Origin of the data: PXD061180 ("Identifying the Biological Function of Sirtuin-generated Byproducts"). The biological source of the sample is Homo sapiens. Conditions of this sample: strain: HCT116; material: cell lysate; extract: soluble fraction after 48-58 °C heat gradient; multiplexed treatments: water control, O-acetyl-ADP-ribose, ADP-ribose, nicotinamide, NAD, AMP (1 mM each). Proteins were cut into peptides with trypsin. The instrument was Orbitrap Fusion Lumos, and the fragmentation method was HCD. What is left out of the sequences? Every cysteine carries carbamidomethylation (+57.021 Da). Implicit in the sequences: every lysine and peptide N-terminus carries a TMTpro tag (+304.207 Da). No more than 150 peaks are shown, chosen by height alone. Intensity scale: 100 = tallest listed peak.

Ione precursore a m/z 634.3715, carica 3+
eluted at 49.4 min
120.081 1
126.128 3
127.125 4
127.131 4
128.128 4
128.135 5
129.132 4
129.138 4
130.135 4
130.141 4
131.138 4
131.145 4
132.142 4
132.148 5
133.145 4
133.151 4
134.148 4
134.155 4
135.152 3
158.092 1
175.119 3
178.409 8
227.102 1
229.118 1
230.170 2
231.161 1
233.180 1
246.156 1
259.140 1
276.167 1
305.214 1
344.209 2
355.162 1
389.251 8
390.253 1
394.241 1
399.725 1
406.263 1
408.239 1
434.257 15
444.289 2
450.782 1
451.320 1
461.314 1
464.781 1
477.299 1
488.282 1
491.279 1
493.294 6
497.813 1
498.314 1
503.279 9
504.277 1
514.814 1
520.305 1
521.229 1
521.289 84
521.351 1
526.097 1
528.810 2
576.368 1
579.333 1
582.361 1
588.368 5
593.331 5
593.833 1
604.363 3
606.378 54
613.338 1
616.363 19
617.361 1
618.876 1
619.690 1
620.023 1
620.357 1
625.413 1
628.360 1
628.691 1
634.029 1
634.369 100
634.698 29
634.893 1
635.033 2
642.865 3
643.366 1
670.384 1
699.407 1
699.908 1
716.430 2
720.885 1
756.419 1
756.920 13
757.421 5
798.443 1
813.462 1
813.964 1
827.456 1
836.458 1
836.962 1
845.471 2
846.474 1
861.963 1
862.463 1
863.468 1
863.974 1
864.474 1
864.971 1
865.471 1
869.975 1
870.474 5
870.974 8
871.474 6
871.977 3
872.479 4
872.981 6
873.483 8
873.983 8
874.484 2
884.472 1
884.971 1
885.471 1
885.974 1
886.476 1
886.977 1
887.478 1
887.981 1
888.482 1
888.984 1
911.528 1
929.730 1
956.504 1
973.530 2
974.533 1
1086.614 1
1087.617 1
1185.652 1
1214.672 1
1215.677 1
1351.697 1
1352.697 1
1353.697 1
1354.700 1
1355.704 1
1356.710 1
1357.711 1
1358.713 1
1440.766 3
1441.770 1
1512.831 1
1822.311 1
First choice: RPEQLQEVLDITR - high
Modified residues: only the fixed ones; Precursor error: +11.8 ppm; Bond coverage: 11 of 12
Peak identities: 126.13 reporter ion; 127.13 reporter ion; 127.13 reporter ion; 128.13 reporter ion; 128.14 reporter ion; 129.13 reporter ion; 129.14 reporter ion; 130.14 reporter ion; 130.14 reporter ion; 131.14 reporter ion; 131.15 reporter ion; 132.14 reporter ion; 132.15 reporter ion; 133.15 reporter ion; 133.15 reporter ion; 134.15 reporter ion; 134.16 reporter ion; 135.15 reporter ion; 158.09 y1-NH3+; 175.12 y1+; 231.16 b1++; 259.14 y2-NH3+; 276.17 y2+; 305.21 tag ion; 344.21 b3++; 389.25 y3+; 390.25 y3+ 13C; 399.73 b4-NH3++; 408.24 b4++; 461.31 b1+; 464.78 b5++; 528.81 b6++; 593.33 b7++; 593.83 b7++ 13C; 628.36 prec-H2O+++; 628.69 prec-H2O+++ 13C; 642.87 b8++; 643.37 b8++ 13C; 670.38 b3-NH3+; 699.41 b9++; 699.91 b9++ 13C; 716.43 y6+; 720.89 y12++; 756.92 b10++; 757.42 b10++ 13C; 798.44 b4-NH3+; 813.46 b11++; 813.96 b11++ 13C; 827.46 y7-H2O+; 845.47 y7+; 846.47 y7+ 13C; 911.53 b5-NH3+; 956.50 y8-NH3+; 973.53 y8+; 974.53 y8+ 13C; 1086.61 y9+; 1087.62 y9+ 13C; 1185.65 b7+; 1214.67 y10+; 1215.68 y10+ 13C; 1440.77 y12+; 1441.77 y12+ 13C; 1512.83 b10+